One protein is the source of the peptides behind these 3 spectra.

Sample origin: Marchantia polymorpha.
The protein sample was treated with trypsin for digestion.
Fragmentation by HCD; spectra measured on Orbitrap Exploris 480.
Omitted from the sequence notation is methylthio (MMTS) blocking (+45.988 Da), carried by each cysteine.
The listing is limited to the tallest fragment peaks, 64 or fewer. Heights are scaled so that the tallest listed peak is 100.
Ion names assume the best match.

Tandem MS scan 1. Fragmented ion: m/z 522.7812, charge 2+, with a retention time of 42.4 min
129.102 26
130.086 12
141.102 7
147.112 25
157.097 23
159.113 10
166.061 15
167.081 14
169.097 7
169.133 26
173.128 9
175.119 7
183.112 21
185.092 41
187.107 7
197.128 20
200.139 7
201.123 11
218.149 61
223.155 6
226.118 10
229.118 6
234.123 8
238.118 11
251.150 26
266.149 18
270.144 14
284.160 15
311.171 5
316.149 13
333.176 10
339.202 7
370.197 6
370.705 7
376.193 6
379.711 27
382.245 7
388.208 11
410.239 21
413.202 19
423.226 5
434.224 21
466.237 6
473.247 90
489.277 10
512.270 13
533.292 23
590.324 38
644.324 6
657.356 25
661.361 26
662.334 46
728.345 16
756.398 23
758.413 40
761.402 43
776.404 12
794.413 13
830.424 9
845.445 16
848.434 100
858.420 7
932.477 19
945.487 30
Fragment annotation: 147.112: y1, 218.149: y2, 333.176: y3, 434.224: y4, 533.292: y5, 662.334: y6, 761.402: y7, 848.434: y8, 945.487: y9, 473.247: y9^2, 197.128: b2, 284.160: b3, 512.270: b5, 129.102: y1-H2O, 130.086: y1-NH3, 200.139: y2-H2O, 201.123: y2-NH3, 316.149: y3-NH3, 644.324: y6-H2O, 830.424: y8-H2O, 266.149: b3-H2O, 169.133: a2, 157.097: internal PS-CO, 159.113: internal SV-CO, 167.081: internal PS-H2O, 169.097: internal SV-H2O, 185.092: internal PS, 187.107: internal SV, 229.118: internal VE, 413.202: internal PSVE
Putative IDs:
- VPSVEVTDAK 0.99

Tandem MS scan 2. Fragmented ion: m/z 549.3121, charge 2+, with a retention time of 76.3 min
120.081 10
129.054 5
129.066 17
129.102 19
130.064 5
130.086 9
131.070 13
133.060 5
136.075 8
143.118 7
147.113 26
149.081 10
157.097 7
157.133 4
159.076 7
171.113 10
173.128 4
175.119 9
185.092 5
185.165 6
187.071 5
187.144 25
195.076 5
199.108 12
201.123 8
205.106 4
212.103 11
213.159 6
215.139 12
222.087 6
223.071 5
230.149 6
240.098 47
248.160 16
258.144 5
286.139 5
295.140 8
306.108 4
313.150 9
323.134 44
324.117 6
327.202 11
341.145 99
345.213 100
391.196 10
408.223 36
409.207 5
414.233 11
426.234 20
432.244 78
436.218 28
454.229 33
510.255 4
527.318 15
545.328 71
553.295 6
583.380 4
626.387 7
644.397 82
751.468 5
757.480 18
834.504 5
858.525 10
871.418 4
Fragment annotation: 147.113: y1, 248.160: y2, 345.213: y3, 432.244: y4, 545.328: y5, 644.397: y6, 757.480: y7, 858.525: y8, 240.098: b2, 341.145: b3, 454.229: b4, 553.295: b5, 129.102: y1-H2O, 130.086: y1-NH3, 230.149: y2-H2O, 327.202: y3-H2O, 414.233: y4-H2O, 527.318: y5-H2O, 626.387: y6-H2O, 222.087: b2-H2O, 223.071: b2-NH3, 323.134: b3-H2O, 324.117: b3-NH3, 436.218: b4-H2O, 212.103: a2, 313.150: a3, 426.234: a4, 157.097: internal SP-CO, 171.113: internal PT-CO, 173.128: internal LS-CO, 185.092: internal SP, 185.165: internal LV-CO, 187.144: internal TL-CO, 199.108: internal PT, 201.123: internal LS, 213.159: internal LV, 215.139: internal TL, 286.139: internal SPT
Putative IDs:
- (pyro)-QQTLVLSPTK 0.99

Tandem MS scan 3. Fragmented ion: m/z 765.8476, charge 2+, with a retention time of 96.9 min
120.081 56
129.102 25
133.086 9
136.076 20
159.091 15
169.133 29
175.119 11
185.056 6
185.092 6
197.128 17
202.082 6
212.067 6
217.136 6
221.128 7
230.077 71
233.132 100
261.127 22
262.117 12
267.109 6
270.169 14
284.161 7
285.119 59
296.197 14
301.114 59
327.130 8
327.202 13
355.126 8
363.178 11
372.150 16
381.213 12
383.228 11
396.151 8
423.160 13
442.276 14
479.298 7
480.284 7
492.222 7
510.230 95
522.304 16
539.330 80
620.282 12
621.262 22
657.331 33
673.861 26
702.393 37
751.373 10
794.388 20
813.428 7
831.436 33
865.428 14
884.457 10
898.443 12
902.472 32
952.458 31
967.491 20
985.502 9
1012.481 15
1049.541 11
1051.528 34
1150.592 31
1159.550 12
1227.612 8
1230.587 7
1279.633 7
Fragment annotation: 285.119: y2, 510.230: y4, 751.373: y6, 898.443: y7, 1012.481: y8, 1159.550: y9, 1230.587: y10, 230.077: b2, 301.114: b3, 372.150: b4, 267.109: y2-H2O, 396.151: y3-NH3, 492.222: y4-H2O, 620.282: y5-H2O, 621.262: y5-NH3, 212.067: b2-H2O, 355.126: b4-NH3, 202.082: a2, 363.178: internal PQH, 120.081: Imm-F
Putative IDs:
- DNAAFNFLQPQHE 0.99
Likely also present: M(ox)IPTKPMTVETFAEYPPLGR (3+), giving 175.119: y1, 261.127: b2, 442.276: y4, 539.330: y5, 702.393: y6, 831.436: y7, 902.472: y8, 1049.541: y9, 1150.592: y10, 1279.633: y11

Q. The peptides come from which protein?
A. Uncharacterized protein (AXG93_4225s1010, A0A176WRP2).